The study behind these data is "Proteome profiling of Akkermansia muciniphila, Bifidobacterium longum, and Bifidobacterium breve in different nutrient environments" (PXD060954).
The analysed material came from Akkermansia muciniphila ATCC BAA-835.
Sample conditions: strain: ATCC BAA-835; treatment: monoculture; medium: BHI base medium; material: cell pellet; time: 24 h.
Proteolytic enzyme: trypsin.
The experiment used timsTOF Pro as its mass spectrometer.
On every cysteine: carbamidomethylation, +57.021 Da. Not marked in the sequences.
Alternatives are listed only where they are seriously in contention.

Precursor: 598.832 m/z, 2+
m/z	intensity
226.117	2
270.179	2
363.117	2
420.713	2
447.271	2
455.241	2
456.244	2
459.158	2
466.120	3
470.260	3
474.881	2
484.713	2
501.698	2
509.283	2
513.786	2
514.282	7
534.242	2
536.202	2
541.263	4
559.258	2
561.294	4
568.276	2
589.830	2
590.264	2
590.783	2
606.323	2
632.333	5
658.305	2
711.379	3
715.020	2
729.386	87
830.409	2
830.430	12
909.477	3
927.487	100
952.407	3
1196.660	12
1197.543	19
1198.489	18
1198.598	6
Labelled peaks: y5+ at 561.294 | y6+ +A at 632.333 | y7+ +P at 729.386 | y8+ +T at 830.430 | y9+ +P at 927.487 | y10++ +V at 513.786 | b3+ +LGV at 270.179 | y7-H2O+ at 711.379 | y9-H2O+ at 909.477 | y9-H2O++ at 455.241 | prec-H2O++ at 589.830 | prec+ at 1196.660
First choice: LGVPTPADLTGR, probability 99%
Calculated monoisotopic mass: 1195.6561 Da
Share of listed intensity explained: 70%
Bonds covered: 6 of 11
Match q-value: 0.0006
Observed mass: 1195.649 Da